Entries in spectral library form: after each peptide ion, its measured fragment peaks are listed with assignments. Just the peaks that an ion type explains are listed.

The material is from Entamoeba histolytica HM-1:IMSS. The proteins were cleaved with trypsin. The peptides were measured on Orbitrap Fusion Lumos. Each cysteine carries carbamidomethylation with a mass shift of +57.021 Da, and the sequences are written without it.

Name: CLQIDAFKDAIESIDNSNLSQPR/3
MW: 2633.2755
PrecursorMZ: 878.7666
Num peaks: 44
183.113 11 internal SI-H2O
201.124 12 internal SI
215.139 6 internal IE-CO
228.134 6 internal NL
229.118 8 internal ID
242.151 10 internal LQ
243.134 8 internal IE
246.127 100 a2
255.146 9 y2-NH3
272.172 65 y2
274.122 45 b2
300.155 11 internal IDA
357.178 7 internal QID
400.230 13 y3
402.181 60 b3
487.263 49 y4
515.266 14 b4
546.263 14 b9++
581.784 7 b10++
600.345 18 y5
701.332 10 b6
714.388 28 y6
801.420 29 y7
848.397 14 b7
898.447 8 y8-NH3
915.465 56 y8
1013.466 22 y9-NH3
1030.492 94 y9
1051.502 8 y19-H2O++
1060.519 6 y19++
1091.519 12 b9
1143.577 24 y10
1162.562 26 b10
1172.588 10 y21-NH3++
1181.078 7 y21++
1213.582 10 y11-NH3
1230.608 41 y11
1275.640 14 b11
1341.642 9 y12-H2O
1342.637 11 y12-NH3
1359.646 36 y12
1472.738 7 y13
1473.719 16 b13-H2O
1658.794 8 y15
Confidence: 99%

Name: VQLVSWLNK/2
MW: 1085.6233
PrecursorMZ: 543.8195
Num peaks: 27
129.102 31 y1-H2O
130.086 11 y1-NH3
147.113 18 y1
159.092 21 imm W
185.165 5 internal LV-CO
200.139 8 a2
211.108 34 b2-NH3
213.160 4 internal LV
228.134 100 b2
244.129 8 y2-NH3
246.124 5 internal SW-CO
261.156 33 y2
274.119 17 internal SW
341.218 20 b3
355.177 8 internal VSW-H2O
373.188 5 internal VSW
374.240 26 y3
387.203 9 internal SWL
485.280 21 y8-H2O++
486.269 6 internal LVSW
560.319 18 y4
647.351 46 y5
746.419 41 y6
842.483 4 y7-NH3
859.502 72 y7
970.536 18 y8-NH3
987.556 5 y8
Confidence: 99%

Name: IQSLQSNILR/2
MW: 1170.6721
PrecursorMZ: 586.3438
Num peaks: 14
175.119 14 y1
225.124 11 b2-NH3
242.150 25 b2
288.204 5 y2
311.172 6 b3-H2O
329.181 10 b3
520.796 15 y9-H2O++
602.363 19 y5
730.419 22 y6
843.504 15 y7
913.514 5 y8-NH3
930.535 100 y8
1041.570 9 y9-NH3
1058.594 9 y9
Confidence: 99%

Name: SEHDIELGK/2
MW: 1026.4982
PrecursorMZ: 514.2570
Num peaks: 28
110.071 79 imm H
129.102 100 y1-H2O
130.086 43 y1-NH3
143.118 19 internal LG-CO
147.113 55 y1
171.113 12 internal LG
186.123 26 y2-H2O
187.107 10 y2-NH3
189.087 37 a2
201.124 11 internal DI-CO
204.134 55 y2
217.082 8 b2
229.119 23 internal DI
253.094 20 internal HD
267.110 8 internal EH
317.218 18 y3
354.141 16 b3
358.162 8 internal DIE
406.219 95 y7++
446.259 13 y4
469.170 25 b4
495.221 24 internal EHDI
559.347 15 y5
582.252 21 b5
674.371 47 y6
711.294 29 b6
793.421 7 y7-H2O
811.428 30 y7
Confidence: 99%